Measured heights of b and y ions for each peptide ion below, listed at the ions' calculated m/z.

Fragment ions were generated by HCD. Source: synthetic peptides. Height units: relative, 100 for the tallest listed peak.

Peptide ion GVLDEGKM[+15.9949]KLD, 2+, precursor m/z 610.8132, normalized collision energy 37
134.045 / 8 <y1>
157.097 / 100 <b2>
247.129 / 22 <y2>
270.181 / 24 <b3>
354.191 / 6 <y6++>
375.224 / 24 <y3>
385.208 / 15 <b4>
418.713 / 13 <y7++>
476.226 / 20 <y8++>
514.251 / 4 <b5>
522.259 / 24 <y4>
532.768 / 34 <y9++>
544.294 / 9 <b10++>
582.302 / 3 <y10++>
650.354 / 6 <y5>
699.367 / 5 <b7>
707.376 / 28 <y6>
836.418 / 23 <y7>
846.403 / 3 <b8>
951.445 / 42 <y8>
974.498 / 7 <b9>
1064.529 / 19 <y9>

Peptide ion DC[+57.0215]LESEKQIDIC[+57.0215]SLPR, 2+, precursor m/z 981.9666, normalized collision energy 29
175.119 / 9 <y1>
272.172 / 36 <y2>
276.065 / 60 <b2>
385.256 / 8 <y3>
389.149 / 37 <b3>
518.192 / 20 <b4>
605.224 / 9 <b5>
615.337 / 18 <y10++>
632.318 / 35 <y5>
723.375 / 42 <y12++>
745.403 / 67 <y6>
787.896 / 16 <y13++>
844.438 / 39 <y14++>
860.429 / 72 <y7>
862.361 / 11 <b7>
924.453 / 98 <y15++>
990.420 / 36 <b8>
1101.572 / 100 <y9>
1103.504 / 21 <b9>
1218.531 / 42 <b10>
1229.667 / 74 <y10>
1331.615 / 8 <b11>
1358.710 / 40 <y11>
1445.742 / 72 <y12>
1574.784 / 23 <y13>

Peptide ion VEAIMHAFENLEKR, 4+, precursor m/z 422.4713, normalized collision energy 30
152.111 / 3 <y2++>
175.119 / 34 <y1>
229.118 / 62 <b2>
273.174 / 5 <y4++>
300.155 / 3 <b3>
303.214 / 41 <y2>
330.195 / 17 <y5++>
381.868 / 46 <y9+++>
394.717 / 6 <y6++>
425.549 / 51 <y10+++>
432.257 / 50 <y3>
463.243 / 15 <y11+++>
468.251 / 13 <y7++>
486.922 / 43 <y12+++>
503.769 / 39 <y8++>
529.936 / 5 <y13+++>
545.341 / 23 <y4>
572.299 / 100 <y9++>
637.819 / 87 <y10++>
659.383 / 34 <y5>
694.361 / 21 <y11++>
729.880 / 10 <y12++>
788.426 / 18 <y6>
935.495 / 30 <y7>
1006.532 / 34 <y8>

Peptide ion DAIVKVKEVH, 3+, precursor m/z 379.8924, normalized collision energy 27
156.077 / 37 <y1>
187.071 / 25 <b2>
255.145 / 16 <y2>
256.645 / 1 <y4++>
300.155 / 4 <b3>
306.179 / 3 <y5++>
370.227 / 53 <y6++>
384.188 / 7 <y3>
419.761 / 100 <y7++>
476.303 / 69 <y8++>
511.821 / 13 <y9++>
512.283 / 12 <y4>
611.351 / 23 <y5>
739.446 / 18 <y6>
838.515 / 3 <y7>

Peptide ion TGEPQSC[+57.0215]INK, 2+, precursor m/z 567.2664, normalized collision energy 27
147.113 / 3 <y1>
159.076 / 20 <b2>
261.156 / 6 <y2>
288.119 / 23 <b3>
374.240 / 2 <y3>
423.711 / 100 <y7++>
488.232 / 2 <y8++>
513.230 / 2 <b5>
534.270 / 3 <y4>
621.302 / 11 <y5>
749.361 / 4 <y6>
846.414 / 68 <y7>
873.377 / 1 <b8>
975.456 / 2 <y8>
1032.478 / 2 <y9>

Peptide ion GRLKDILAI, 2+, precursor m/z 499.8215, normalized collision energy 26
132.102 / 17 <y1>
203.139 / 56 <y2>
214.130 / 3 <b2>
316.223 / 6 <y3>
327.214 / 2 <b3>
342.214 / 17 <b6++>
398.756 / 50 <b7++>
429.307 / 3 <y4>
434.274 / 100 <b8++>
455.309 / 9 <b4>
570.336 / 25 <b5>
683.420 / 34 <b6>
796.504 / 64 <b7>
867.541 / 19 <b8>

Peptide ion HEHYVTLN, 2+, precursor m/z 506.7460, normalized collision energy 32
133.061 / 100 <y1>
246.145 / 27 <y2>
267.109 / 23 <b2>
284.119 / 33 <b4++>
333.653 / 38 <b5++>
347.193 / 5 <y3>
384.177 / 48 <b6++>
404.168 / 44 <b3>
440.719 / 12 <b7++>
567.231 / 73 <b4>
666.299 / 44 <b5>
767.347 / 38 <b6>
880.431 / 8 <b7>

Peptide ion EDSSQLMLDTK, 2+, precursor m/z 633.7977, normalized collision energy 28
147.113 / 13 <y1>
245.077 / 23 <b2>
248.160 / 59 <y2>
332.109 / 5 <b3>
363.187 / 50 <y3>
419.141 / 2 <b4>
424.731 / 1 <y7++>
468.247 / 2 <y8++>
476.271 / 61 <y4>
511.763 / 2 <y9++>
547.199 / 1 <b5>
607.312 / 100 <y5>
660.284 / 5 <b6>
720.396 / 99 <y6>
791.324 / 5 <b7>
848.455 / 31 <y7>
935.487 / 29 <y8>
1022.519 / 47 <y9>
1137.546 / 7 <y10>

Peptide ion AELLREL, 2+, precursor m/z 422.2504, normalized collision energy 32
132.102 / 3 <y1>
201.087 / 36 <b2>
314.171 / 2 <b3>
322.211 / 1 <y5++>
417.246 / 23 <y3>
530.330 / 58 <y4>
583.356 / 1 <b5>
643.414 / 100 <y5>
712.399 / 1 <b6>
772.456 / 12 <y6>

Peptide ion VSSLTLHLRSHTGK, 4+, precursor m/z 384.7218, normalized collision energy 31
147.113 / 29 <y1>
187.108 / 3 <b2>
204.134 / 16 <y2>
305.182 / 16 <y3>
383.888 / 4 <y10+++>
399.733 / 5 <y7++>
421.582 / 11 <y11+++>
468.262 / 51 <y8++>
524.804 / 38 <y9++>
529.273 / 3 <y5>
575.328 / 100 <y10++>
631.870 / 32 <y11++>
666.873 / 3 <b12++>
675.386 / 18 <y12++>
685.374 / 5 <y6>
798.458 / 17 <y7>
935.517 / 12 <y8>

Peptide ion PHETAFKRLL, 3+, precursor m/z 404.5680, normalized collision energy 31
132.102 / 10 <y1>
233.108 / 4 <b4++>
235.119 / 34 <b2>
245.186 / 3 <y2>
265.195 / 3 <y4++>
338.729 / 11 <y5++>
364.162 / 7 <b3>
374.247 / 5 <y6++>
401.287 / 20 <y3>
424.771 / 9 <y7++>
465.209 / 10 <b4>
484.259 / 4 <b8++>
489.293 / 31 <y8++>
529.382 / 47 <y4>
536.246 / 14 <b5>
540.801 / 4 <b9++>
557.822 / 100 <y9++>
676.450 / 28 <y5>
683.315 / 2 <b6>
747.488 / 13 <y6>
848.535 / 38 <y7>
977.578 / 21 <y8>

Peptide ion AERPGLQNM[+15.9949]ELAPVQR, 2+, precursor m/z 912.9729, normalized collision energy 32
175.119 / 94 <y1>
201.087 / 14 <b2>
303.178 / 12 <y2>
357.188 / 100 <b3>
433.728 / 3 <b8++>
499.299 / 62 <y4>
511.262 / 3 <b5>
570.336 / 28 <y5>
571.767 / 3 <b10++>
624.346 / 14 <b6>
628.309 / 3 <b11++>
663.827 / 3 <b12++>
683.420 / 49 <y6>
734.882 / 33 <y13++>
752.405 / 7 <b7>
812.462 / 19 <y7>
812.933 / 35 <y14++>
866.448 / 10 <b8>
1073.541 / 6 <y9>
1142.526 / 9 <b10>
1255.610 / 6 <b11>
1326.647 / 24 <b12>
1468.758 / 16 <y13>
1650.827 / 8 <b15>